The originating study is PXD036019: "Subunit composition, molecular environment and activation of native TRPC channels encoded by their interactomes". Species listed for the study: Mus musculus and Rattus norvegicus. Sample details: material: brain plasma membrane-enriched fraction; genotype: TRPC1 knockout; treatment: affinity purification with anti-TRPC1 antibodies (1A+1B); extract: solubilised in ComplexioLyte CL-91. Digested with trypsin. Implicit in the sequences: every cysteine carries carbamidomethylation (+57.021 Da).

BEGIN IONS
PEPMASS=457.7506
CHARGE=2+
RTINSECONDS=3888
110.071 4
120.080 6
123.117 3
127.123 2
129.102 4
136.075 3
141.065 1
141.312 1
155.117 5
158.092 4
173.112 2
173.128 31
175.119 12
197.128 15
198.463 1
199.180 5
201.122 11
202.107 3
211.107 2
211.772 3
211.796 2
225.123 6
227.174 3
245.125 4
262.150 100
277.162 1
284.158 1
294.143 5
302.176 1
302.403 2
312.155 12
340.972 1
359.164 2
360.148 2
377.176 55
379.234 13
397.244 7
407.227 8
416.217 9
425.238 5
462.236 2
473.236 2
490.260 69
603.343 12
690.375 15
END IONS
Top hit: (pyro)-QLSLLDSR (99%)
Elemental formula: C39H67N11O14
Calculated monoisotopic mass: 913.4869 Da
Bonds covered: 6 of 7
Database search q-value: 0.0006
Precursor neutral mass: 913.487 Da
Fragment ions:
m/z 158.092: y1-NH3
m/z 173.128: LS-CO internal
m/z 175.119: y1
m/z 197.128: a2
m/z 199.180: LL-CO internal
m/z 201.122: LS internal
m/z 225.123: b2
m/z 227.174: LL internal
m/z 245.125: y2-NH3
m/z 262.150: y2
m/z 284.158: a3
m/z 294.143: b3-H2O
m/z 302.176: y5^2+
m/z 312.155: b3
m/z 359.164: y3-H2O
m/z 360.148: y3-NH3
m/z 377.176: y3
m/z 397.244: a4
m/z 407.227: b4-H2O
m/z 425.238: b4
m/z 473.236: y4-NH3
m/z 490.260: y4
m/z 603.343: y5
m/z 690.375: y6